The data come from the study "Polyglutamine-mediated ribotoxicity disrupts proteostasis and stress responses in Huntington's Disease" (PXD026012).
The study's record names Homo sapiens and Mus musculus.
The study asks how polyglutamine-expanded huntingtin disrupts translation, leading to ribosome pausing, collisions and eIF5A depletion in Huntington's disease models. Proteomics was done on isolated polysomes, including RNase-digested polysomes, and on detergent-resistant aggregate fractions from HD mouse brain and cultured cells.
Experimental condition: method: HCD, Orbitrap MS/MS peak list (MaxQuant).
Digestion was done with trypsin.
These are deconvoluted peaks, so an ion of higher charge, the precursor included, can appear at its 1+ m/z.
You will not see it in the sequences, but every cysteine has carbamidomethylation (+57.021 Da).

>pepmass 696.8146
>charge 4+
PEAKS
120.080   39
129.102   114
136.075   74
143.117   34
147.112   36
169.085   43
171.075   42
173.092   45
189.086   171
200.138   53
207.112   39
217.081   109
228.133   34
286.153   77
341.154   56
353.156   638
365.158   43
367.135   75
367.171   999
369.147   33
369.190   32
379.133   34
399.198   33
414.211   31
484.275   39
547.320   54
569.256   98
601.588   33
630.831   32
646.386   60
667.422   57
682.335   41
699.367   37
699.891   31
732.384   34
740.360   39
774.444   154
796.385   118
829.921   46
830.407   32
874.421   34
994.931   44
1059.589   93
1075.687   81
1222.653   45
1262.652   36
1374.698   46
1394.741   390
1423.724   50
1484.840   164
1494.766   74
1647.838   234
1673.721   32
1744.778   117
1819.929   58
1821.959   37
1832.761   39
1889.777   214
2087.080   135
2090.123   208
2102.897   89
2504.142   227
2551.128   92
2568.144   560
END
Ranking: {"SEGFDTYRCDRNLAM(+15.99)GVNLTSM(+15.99)SK": "90%"}
Modifications: oxidation on M15 and oxidation on M22
Theoretical neutral mass: 2783.2313 Da
Precursor error: -0.7 ppm
Intensity explained: 30%
Cleavages seen: 8 of 23
Residues whose order the peaks leave open: S1-E2, G3-M15, T20-M22
Fragment matches: imm. F 120.080 | y1-H2O 129.102 | imm. Y 136.075 | y1 147.112 | a2 189.086 | b2 217.081 | y5 569.256 | y6 682.335 | y7-CH4SO 732.384 | y7 796.385 | b17^2 994.931 | b15 1832.761 | b16 1889.777 | b18 2102.897 | y22-CH4SO 2504.142 | b22 2551.128 | y22 2568.144